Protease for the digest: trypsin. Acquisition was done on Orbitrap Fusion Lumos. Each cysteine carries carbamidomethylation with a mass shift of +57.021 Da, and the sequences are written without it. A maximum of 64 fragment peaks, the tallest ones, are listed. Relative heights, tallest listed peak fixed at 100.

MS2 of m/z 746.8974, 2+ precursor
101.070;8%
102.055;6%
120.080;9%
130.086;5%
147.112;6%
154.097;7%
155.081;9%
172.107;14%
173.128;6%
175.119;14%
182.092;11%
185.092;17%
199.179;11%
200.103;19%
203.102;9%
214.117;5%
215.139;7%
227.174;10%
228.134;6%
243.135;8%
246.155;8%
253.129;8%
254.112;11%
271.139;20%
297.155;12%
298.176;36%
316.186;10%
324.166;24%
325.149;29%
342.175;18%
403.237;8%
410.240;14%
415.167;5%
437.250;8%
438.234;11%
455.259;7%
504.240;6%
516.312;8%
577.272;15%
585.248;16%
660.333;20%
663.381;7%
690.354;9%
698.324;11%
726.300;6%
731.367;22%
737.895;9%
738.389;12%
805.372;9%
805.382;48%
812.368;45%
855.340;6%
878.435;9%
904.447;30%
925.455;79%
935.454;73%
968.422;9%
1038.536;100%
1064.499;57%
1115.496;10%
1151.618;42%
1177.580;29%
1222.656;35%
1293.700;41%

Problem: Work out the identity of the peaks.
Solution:
- 175.119: y1 +R
- 585.248: y4 +YCS
- 698.324: y5 +I
- 812.368: y6 +N
- 925.455: y7 +L
- 1038.536: y8 +I
- 1151.618: y9 +I
- 1222.656: y10 +A
- 1293.700: y11 +A
- 200.103: b2 +QA
- 271.139: b3 +A
- 342.175: b4 +A
- 455.259: b5 +I
- 182.092: b2-H2O
- 253.129: b3-H2O
- 254.112: b3-NH3
- 324.166: b4-H2O
- 325.149: b4-NH3
- 437.250: b5-H2O
- 438.234: b5-NH3
- 101.070: a1
- 172.107: a2
- 737.895: prec-H2O++
- 738.389: prec-NH3++
- 199.179: int. II-CO
- 214.117: int. AAA
- 227.174: int. II
- 228.134: int. LN

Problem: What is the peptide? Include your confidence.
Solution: QAAAIILNIYCSR, almost certain

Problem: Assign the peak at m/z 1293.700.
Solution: The identity of the m/z 1293.700 peak is y11: the last 11 residues (AAIILNIYCSR), charge 1+.